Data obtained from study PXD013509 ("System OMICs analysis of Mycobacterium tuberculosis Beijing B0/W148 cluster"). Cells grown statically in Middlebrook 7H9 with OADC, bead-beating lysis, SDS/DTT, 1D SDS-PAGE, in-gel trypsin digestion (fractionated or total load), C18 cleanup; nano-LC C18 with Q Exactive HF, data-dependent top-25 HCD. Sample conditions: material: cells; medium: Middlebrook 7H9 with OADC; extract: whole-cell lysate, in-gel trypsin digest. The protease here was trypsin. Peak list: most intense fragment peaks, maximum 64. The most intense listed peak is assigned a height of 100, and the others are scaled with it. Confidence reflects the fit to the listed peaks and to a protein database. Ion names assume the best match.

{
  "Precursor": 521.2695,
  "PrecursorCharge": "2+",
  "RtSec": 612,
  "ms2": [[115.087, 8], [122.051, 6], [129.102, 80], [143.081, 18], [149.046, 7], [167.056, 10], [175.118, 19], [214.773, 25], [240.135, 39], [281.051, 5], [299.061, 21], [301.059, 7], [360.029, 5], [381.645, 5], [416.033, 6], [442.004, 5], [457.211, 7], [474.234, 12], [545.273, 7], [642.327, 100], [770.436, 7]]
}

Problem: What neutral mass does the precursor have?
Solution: The expression (m/z − 1.00728) × 2 evaluates to 1040.524 Da.

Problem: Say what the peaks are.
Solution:
ion	m/z
a2	115.087
b2	143.081
y1	175.118
b5-H2O++	240.135
y4-NH3	457.211
y4	474.234
y5	545.273
y6	642.327

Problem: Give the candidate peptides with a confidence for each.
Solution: AAEKPAPSDR
P(correct): 99%

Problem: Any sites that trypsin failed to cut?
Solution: Missed sites: 0.

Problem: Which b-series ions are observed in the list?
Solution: b2.

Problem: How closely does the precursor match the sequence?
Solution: Compared with the calculated m/z (521.2698), the error amounts to -0.6 ppm.